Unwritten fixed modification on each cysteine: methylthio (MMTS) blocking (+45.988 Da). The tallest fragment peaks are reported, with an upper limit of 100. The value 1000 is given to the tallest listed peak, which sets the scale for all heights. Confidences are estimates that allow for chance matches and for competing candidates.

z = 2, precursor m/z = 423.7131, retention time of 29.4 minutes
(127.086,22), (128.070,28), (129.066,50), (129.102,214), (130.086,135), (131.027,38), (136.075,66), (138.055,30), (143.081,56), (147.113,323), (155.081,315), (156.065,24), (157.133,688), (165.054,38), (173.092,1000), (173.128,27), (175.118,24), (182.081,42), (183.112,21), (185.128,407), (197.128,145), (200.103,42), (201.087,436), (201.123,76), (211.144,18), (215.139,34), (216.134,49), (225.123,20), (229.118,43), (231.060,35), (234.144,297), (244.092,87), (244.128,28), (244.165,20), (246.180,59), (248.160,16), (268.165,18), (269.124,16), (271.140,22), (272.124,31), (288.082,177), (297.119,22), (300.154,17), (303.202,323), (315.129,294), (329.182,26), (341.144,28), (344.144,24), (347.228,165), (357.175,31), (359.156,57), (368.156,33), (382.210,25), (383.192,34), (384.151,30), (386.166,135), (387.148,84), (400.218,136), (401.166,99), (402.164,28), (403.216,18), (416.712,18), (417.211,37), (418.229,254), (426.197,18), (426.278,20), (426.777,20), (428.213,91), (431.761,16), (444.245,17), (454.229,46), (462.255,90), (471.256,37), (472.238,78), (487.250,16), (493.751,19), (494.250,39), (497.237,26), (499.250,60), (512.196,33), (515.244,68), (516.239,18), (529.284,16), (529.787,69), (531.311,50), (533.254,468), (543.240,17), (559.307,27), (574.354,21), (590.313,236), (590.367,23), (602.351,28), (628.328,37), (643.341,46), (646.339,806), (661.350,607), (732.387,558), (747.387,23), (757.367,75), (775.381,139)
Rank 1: AEIDDGVK
Conf.: 99%
Also possible: -
Mods: none
Molecular formula: C35H59N9O15
Matched intensity: 44%
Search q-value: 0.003
Ions assigned:
* 129.10 = y1-H2O+
* 130.09 = y1-NH3+
* 147.11 = y1+
* 173.09 = a2+
* 201.09 = b2+
* 246.18 = y2+
* 272.12 = internal DGV
* 288.08 = internal DDG
* 303.20 = y3+
* 344.14 = internal IDD
* 387.15 = internal DDGV
* 400.22 = y4-H2O+
* 401.17 = internal IDDG
* 418.23 = y4+
* 515.24 = y5-H2O+
* 533.25 = y5+
* 628.33 = y6-H2O+
* 646.34 = y6+
* 757.37 = y7-H2O+
* 775.38 = y7+

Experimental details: The material is from Marchantia polymorpha. Proteolysis: trypsin. Spectra were acquired by HCD fragmentation; the instrument was Orbitrap Exploris 480.